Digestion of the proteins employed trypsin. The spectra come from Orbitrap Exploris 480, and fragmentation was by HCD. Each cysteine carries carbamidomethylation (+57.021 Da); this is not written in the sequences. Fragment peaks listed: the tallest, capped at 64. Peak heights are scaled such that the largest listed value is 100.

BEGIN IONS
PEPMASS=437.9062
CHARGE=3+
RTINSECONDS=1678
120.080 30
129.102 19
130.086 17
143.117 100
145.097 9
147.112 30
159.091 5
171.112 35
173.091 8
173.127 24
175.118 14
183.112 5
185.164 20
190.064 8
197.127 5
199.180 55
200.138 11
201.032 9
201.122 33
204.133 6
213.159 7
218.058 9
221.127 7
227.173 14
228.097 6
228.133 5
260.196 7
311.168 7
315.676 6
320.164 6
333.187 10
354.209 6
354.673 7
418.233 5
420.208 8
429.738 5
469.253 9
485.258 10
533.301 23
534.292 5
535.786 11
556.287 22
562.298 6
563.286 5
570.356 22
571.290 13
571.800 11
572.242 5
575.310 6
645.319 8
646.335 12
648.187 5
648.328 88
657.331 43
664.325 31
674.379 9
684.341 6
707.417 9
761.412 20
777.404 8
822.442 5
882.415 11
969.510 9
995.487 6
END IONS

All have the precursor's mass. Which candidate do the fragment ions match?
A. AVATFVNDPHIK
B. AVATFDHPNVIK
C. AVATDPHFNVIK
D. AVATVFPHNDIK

Answer: B
Matching b and y ions: 7 for A, 11 for B, 7 for C and 7 for D.

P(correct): 99%
Annotated peaks:
a2	143.117
b2	171.112
imm(F)	120.080
y1	147.112
y5	570.356
y1-H2O	129.102
y1-NH3	130.086
y9²⁺	535.786
y8²⁺	485.258
y8	969.510
y6	707.417
b8²⁺	420.208
y2	260.196
int(PNV)	311.168
y10-H2O²⁺	562.298
y6²⁺	354.209
y7	822.442